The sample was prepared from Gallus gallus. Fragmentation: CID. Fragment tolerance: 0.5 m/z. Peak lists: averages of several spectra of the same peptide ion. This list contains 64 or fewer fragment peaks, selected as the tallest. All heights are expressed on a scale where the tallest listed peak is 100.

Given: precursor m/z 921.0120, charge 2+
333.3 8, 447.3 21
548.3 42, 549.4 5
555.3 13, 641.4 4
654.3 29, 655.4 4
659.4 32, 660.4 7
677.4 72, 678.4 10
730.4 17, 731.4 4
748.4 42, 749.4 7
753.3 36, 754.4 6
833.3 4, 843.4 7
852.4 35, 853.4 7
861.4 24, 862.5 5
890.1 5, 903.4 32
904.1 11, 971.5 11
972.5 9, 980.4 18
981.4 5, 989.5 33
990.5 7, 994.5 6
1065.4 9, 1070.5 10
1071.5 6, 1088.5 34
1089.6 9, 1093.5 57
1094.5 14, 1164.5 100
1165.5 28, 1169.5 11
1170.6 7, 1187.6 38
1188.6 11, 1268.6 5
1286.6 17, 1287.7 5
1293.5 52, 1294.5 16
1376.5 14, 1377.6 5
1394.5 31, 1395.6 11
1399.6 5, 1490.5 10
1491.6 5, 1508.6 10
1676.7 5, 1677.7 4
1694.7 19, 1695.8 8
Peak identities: 333.3 = y2, 447.3 = y3, 548.3 = y4, 549.4 = y4 iso1, 555.3 = b5, 654.3 = b6, 655.4 = b6 iso1, 677.4 = y5, 678.4 = y5 iso1, 730.4 = y6-H2O, 731.4 = y6-H2O iso1, 748.4 = y6, 749.4 = y6 iso1, 753.3 = b7, 754.4 = b7 iso1, 843.4 = y7-H2O, 852.4 = b8, 853.4 = b8 iso1, 861.4 = y7, 862.5 = y7 iso1, 971.5 = y8-H2O, 980.4 = b9, 981.4 = b9 iso1, 989.5 = y8, 990.5 = y8 iso1, 1070.5 = y9-H2O, 1088.5 = y9, 1089.6 = y9 iso1, 1093.5 = b10, 1094.5 = b10 iso1, 1164.5 = b11, 1165.5 = b11 iso1, 1169.5 = y10-H2O, 1187.6 = y10, 1188.6 = y10 iso1, 1268.6 = y11-H2O, 1286.6 = y11, 1287.7 = y11 iso1, 1293.5 = b12, 1294.5 = b12 iso1, 1376.5 = b13-H2O, 1394.5 = b13, 1395.6 = b13 iso1, 1399.6 = y12, 1508.6 = b14, 1676.7 = b15-H2O, 1694.7 = b15, 1695.8 = b15 iso1
Peptide: VDVQLVVVQLAETNWK (0.99)
Chemical formula: C84H137N21O25; Monoisotopic mass: 1840.0094 Da; Protein match: Vitellogenin-1 (VTG1, P87498); Stretches of unproven order: V1-Q4